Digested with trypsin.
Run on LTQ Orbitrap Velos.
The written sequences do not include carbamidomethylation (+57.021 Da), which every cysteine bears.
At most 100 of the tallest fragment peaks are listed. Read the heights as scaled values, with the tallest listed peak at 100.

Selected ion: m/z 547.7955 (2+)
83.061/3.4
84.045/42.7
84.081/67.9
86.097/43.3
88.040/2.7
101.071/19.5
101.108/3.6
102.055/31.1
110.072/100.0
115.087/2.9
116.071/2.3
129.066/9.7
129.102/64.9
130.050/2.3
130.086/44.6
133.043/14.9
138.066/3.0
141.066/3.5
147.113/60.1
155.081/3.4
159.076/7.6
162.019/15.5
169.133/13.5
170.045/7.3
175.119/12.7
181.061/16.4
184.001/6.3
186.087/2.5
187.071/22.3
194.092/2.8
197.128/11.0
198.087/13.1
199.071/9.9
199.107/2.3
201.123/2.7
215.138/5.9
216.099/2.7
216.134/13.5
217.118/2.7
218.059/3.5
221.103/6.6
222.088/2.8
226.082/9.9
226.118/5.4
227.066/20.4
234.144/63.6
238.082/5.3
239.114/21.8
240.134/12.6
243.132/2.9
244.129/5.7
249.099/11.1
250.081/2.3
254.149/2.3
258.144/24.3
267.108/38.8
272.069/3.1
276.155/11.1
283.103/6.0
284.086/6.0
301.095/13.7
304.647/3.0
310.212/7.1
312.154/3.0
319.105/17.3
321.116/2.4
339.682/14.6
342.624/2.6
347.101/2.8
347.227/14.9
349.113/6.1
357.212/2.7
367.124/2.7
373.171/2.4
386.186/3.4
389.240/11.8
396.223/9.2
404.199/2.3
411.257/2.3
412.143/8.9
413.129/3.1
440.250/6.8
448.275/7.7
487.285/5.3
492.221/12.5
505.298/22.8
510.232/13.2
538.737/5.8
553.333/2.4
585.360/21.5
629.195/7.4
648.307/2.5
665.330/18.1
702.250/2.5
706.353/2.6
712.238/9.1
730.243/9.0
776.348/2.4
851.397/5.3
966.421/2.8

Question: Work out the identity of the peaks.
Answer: 147.113 is y1 +K, 276.155 is y2 +E, 389.240 is y3 +L, 585.360 is y5 +PV, 267.108 is b2 +HE, 510.232 is b4 +KD, 706.353 is b6 +PV, 129.102 is y1-H2O, 130.086 is y1-NH3, 258.144 is y2-H2O, 249.099 is b2-H2O, 492.221 is b4-H2O, 239.114 is a2, 310.212 is internal-PVL, 312.154 is internal-DPV, 373.171 is internal-EKD, 440.250 is internal-KDPV, 84.045 is imm E-H2O, 84.081 is imm K-NH3, 86.097 is imm L/I, 88.040 is imm D, 101.108 is imm K, 102.055 is imm E, 110.072 is imm H

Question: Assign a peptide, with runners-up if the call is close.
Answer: HEKDPVLEK - secure

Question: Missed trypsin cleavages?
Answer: The enzyme failed to cut after K3, giving a count of 1.

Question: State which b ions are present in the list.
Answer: b2, b4 and b6.